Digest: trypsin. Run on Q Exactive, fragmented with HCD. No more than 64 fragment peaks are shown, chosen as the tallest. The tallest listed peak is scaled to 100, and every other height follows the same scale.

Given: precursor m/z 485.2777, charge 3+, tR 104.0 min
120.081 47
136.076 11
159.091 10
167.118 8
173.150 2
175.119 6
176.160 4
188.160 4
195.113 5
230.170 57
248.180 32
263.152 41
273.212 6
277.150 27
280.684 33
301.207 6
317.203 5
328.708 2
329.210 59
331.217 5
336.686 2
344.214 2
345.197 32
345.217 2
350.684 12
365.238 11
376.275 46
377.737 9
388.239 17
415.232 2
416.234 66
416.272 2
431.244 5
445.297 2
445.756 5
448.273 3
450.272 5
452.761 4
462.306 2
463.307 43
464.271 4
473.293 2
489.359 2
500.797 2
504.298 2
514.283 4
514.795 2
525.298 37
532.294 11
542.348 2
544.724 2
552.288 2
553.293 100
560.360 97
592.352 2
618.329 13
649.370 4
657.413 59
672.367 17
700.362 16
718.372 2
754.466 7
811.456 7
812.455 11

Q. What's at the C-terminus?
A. K = lysine.

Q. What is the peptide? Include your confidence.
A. [TMT6plex]-DAHFPPPSK[TMT6plex]
Probability: 0.99
Could also be: none close

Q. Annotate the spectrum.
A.
Imm-F: 120.081
internal-PP-28: 167.118
internal-PP: 195.113
whole tag: 230.170
b3(2+): 277.150
y3(2+): 280.684
a1: 317.203
y4(2+): 329.210
b1: 345.197
b4(2+): 350.684
y1: 376.275
y5(2+): 377.737
a2: 388.239
b2: 416.234
y2-18: 445.297
y2: 463.307
a3: 525.298
y3-18: 542.348
b3: 553.293
y3: 560.360
y4: 657.413
a4: 672.367
b4: 700.362
y5: 754.466

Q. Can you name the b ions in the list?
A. b1, b2, b3 and b4.

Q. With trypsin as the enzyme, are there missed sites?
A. No missed cleavages.

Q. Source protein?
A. OCIA domain-containing protein 2 (OCIAD2, Q56VL3), residues 13 to 21.